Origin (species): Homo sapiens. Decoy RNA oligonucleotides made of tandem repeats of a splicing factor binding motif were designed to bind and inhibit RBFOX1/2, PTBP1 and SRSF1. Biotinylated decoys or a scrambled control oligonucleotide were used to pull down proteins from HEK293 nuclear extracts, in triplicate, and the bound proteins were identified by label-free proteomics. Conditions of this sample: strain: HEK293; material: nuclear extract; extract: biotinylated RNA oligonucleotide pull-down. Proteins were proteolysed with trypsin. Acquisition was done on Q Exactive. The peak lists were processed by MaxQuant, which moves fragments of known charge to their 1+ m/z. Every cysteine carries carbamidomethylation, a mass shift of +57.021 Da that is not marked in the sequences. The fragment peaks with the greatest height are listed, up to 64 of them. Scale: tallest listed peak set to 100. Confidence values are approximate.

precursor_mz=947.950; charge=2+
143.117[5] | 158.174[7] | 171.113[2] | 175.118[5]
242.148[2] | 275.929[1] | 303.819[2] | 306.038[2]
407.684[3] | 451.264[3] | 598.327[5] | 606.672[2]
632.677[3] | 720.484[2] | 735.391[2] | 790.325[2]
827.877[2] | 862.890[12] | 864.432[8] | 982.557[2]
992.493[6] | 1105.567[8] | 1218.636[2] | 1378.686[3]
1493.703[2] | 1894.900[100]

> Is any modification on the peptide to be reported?
No, none to report.

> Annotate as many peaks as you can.
175.118 = y1 +R | 451.264 = y3 +YL | 598.327 = y4 +F | 735.391 = y5 +H | 864.432 = y6 +E | 992.493 = y7 +Q | 1105.567 = y8 +L | 1378.686 = y10 +CL | 1493.703 = y11 +D | 862.890 = y13^2+ +AC | 171.113 = b2 +AV | 242.148 = b3 +A | 790.325 = b7 | 143.117 = a2

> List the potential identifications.
AVACDCLLQEHFYLR
Confidence: 0.99

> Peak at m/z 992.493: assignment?
The ion y7 gives the peak at m/z 992.493; it corresponds to the last 7 residues (QEHFYLR), charge 1+.

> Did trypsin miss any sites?
Zero missed sites.

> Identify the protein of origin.
Large ribosomal subunit protein mL65 (MRPS30, Q9NP92), residues 144 to 158.